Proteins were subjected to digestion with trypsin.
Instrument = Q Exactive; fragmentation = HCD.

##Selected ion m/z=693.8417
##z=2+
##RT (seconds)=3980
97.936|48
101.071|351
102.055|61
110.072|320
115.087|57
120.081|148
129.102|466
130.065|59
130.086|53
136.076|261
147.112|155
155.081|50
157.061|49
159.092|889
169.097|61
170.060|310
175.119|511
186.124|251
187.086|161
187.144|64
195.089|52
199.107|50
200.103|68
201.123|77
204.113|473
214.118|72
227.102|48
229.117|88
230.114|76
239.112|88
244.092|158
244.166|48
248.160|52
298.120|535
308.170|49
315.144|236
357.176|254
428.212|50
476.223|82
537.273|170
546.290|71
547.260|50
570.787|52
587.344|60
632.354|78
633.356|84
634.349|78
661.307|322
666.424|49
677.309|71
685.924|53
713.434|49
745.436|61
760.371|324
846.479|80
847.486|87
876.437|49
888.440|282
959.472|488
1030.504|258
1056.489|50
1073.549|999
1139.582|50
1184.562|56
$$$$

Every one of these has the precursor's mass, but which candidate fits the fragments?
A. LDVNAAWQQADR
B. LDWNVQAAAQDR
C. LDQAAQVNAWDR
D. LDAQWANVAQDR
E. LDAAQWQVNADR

C, i.e. LDQAAQVNAWDR.

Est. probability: 0.99
Peaks accounted for: immonium W at 159.092, y1+ at 175.119, y8+ at 959.472, immonium Q at 101.071, y6+ at 760.371, y5+ at 661.307, y7+ at 888.440, y9+ at 1030.504, b3+ at 357.176, b2+ at 229.117, y3+ at 476.223, a2+ at 201.123, y10-H2O++ at 570.787, y4+ at 547.260, b4+ at 428.212